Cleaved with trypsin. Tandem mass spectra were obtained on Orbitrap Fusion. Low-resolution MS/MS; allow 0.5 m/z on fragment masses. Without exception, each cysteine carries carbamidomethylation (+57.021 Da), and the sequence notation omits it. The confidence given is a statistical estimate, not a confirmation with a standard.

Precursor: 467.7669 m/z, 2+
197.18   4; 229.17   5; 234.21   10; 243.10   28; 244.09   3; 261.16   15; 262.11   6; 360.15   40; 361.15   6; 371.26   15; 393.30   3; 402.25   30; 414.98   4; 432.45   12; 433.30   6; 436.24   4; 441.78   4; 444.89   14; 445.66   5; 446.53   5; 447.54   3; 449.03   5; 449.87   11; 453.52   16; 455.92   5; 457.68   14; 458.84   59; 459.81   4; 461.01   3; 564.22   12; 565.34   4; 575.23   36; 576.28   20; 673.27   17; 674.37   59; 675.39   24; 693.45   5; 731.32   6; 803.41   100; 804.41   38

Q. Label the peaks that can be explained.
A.
803.41	b7
458.84	precursor-H2O(2+)
674.37	b6
360.15	y3
804.41	b7 M+1
575.23	b5
402.25	b7(2+)
243.10	y2-H2O
675.39	b6 M+1
371.26	b3
261.16	y2
564.22	y5
361.15	y3 M+1
693.45	y6
565.34	y5 M+1

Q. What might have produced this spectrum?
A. KIEGFVEL
Confidence in the match: confident, 99%